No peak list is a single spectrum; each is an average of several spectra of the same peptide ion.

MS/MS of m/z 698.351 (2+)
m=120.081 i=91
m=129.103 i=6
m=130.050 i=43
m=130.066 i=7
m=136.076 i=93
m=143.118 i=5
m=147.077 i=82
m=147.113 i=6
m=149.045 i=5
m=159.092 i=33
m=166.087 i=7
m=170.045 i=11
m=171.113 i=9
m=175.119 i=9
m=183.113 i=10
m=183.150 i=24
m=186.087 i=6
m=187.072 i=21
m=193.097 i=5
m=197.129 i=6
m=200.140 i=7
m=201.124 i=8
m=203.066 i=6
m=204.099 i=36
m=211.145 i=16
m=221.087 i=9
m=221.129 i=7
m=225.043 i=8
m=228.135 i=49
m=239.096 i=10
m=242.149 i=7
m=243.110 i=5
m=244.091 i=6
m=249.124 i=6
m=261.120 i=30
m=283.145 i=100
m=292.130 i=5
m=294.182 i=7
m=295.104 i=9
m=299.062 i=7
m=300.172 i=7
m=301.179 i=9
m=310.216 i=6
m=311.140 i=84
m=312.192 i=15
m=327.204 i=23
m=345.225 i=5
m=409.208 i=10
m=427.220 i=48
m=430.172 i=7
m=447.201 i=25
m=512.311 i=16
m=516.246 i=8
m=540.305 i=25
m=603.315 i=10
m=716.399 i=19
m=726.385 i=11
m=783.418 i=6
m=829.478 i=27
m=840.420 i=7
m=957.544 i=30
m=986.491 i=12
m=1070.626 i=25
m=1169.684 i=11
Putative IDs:
* YFVPITDLWGGQ (confidence 0.99)
Formula: C68H94N14O18; Monoisotopic mass: 1394.6871 Da; Explained intensity: 67%; Taxon: Escherichia coli
Annotation:
147.077: y1
204.099: y2
261.120: y3
447.201: y4
986.491: y9
311.140: b2
130.050: y1-NH3
186.087: y2-H2O
187.072: y2-NH3
243.110: y3-H2O
244.091: y3-NH3
430.172: y4-NH3
283.145: a2
183.150: internal-PI-CO
197.129: internal-VP
211.145: internal-PI
294.182: internal-PIT-H2O
300.172: internal-LW
310.216: internal-VPI
312.192: internal-PIT
427.220: internal-PITD
516.246: internal-TDLW
540.305: internal-PITDL
726.385: internal-PITDLW
120.081: imm F
136.076: imm Y
159.092: imm W

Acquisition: The sample under study is from Escherichia coli. Ion dissociation was performed by HCD.